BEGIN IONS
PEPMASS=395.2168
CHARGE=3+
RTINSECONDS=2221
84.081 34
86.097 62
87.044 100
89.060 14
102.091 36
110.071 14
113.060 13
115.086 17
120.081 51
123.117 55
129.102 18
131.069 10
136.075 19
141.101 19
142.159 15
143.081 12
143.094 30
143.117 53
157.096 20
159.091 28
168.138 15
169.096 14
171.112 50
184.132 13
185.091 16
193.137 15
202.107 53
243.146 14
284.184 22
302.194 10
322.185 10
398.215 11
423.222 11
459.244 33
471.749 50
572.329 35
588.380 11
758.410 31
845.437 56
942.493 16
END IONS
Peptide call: VAAPSWLHRF
Estimated probability: 0.99
PTMs: none
Calculated mass: 1182.6298 Da
Matched intensity: 54%
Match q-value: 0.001
Source protein: Vigilin (HDLBP, Q00341)
Location: 369-378
Organism: Homo sapiens
What each peak is:
322.19 y2
459.24 y3
572.33 y4
758.41 y5
845.44 y6
423.22 y6++
942.49 y7
471.75 y7++
171.11 b2
143.12 a2
115.09 internal AA-CO
141.10 internal AP-CO
143.08 internal AA
157.10 internal PS-CO
169.10 internal AP
185.09 internal PS
86.10 immonium L/I
110.07 immonium H
120.08 immonium F
159.09 immonium W

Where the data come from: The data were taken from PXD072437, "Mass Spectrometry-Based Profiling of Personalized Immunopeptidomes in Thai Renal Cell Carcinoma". Source organism: Homo sapiens. Experimental condition: material: kidney tumour tissue; clinical group: renal cell carcinoma; extract: HLA class I immunopeptides (W6/32 immunoprecipitation); fraction: 6. Data were acquired on peptides that had not been treated with a protease. Tandem mass spectra were obtained on Q Exactive HF.